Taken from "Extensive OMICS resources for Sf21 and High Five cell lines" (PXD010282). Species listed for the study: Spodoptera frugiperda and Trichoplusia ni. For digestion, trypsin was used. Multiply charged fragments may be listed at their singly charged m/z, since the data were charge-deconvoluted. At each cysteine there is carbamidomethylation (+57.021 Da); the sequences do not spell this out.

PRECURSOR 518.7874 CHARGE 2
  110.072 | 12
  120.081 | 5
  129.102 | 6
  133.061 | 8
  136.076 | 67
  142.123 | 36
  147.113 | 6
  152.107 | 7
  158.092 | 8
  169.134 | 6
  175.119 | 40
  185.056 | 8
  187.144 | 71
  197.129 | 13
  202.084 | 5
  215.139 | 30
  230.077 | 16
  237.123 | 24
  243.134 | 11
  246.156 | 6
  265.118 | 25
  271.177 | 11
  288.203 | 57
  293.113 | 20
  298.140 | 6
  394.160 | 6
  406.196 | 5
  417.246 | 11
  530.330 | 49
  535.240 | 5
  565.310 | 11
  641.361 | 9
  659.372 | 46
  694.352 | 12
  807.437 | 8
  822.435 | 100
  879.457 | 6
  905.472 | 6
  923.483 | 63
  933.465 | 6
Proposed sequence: ITYELEIR (confidence 99%)
Molecular formula: C47H77N11O15; Calculated mass: 1035.5601 Da; Bonds covered: 7 of 7; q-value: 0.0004
Annotation:
m/z 175.12: y1
m/z 288.20: y2
m/z 417.25: y3
m/z 530.33: y4
m/z 659.37: y5
m/z 822.44: y6
m/z 923.48: y7
m/z 215.14: b2
m/z 158.09: y1-NH3
m/z 271.18: y2-NH3
m/z 641.36: y5-H2O
m/z 905.47: y7-H2O
m/z 197.13: b2-H2O
m/z 187.14: a2
m/z 237.12: TY-CO internal
m/z 243.13: EL internal
m/z 265.12: TY internal
m/z 293.11: YE internal
m/z 394.16: TYE internal
m/z 406.20: YEL internal
m/z 535.24: YELE internal
m/z 136.08: Y immonium